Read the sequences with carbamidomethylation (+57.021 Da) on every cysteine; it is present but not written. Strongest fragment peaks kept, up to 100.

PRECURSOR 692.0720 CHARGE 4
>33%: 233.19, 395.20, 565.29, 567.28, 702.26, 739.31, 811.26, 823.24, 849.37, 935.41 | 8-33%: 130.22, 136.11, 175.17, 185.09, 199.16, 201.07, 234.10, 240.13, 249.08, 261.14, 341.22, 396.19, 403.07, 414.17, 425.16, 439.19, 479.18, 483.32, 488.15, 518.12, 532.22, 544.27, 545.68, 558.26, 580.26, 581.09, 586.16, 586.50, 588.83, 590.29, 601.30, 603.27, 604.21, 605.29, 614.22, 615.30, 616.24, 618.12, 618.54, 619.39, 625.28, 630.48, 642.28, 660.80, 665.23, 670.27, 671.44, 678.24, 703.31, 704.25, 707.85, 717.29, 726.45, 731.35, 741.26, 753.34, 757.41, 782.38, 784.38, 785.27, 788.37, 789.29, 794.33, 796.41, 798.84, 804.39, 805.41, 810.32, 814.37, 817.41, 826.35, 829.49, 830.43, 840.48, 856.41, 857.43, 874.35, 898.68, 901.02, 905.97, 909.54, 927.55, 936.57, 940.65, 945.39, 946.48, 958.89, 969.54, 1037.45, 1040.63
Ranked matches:
1) RMDELGM(ox)PYPLHLGVTEAGDGDYGR 99%
Modified residues: oxidation on M7
Calculated monoisotopic mass: 2764.2585 Da
Precursor error: +0.1 ppm
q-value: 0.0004
Protein: 4-hydroxy-3-methylbut-2-en-1-yl diphosphate synthase (ferredoxin) (ispG, Q10W70)
Observed mass: 2764.259 Da
Peak annotations: 136.11 [imm Y], 175.17 [y1], 395.20 [y3], 425.16 [b7++], 532.22 [b4], 567.28 [y5], 665.23 [y6-NH3], 702.26 [b6], 703.31 [b6 M+1], 707.85 [y20+++], 739.31 [y7], 788.37 [y22+++], 810.32 [y8], 849.37 [b7], 958.89 [y18++]

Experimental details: In terms of species, the sample is from Trichodesmium erythraeum IMS101. Digestion: trypsin. Acquisition was done on Orbitrap Fusion. Fragments were measured at unit resolution, so match them within 0.5 m/z.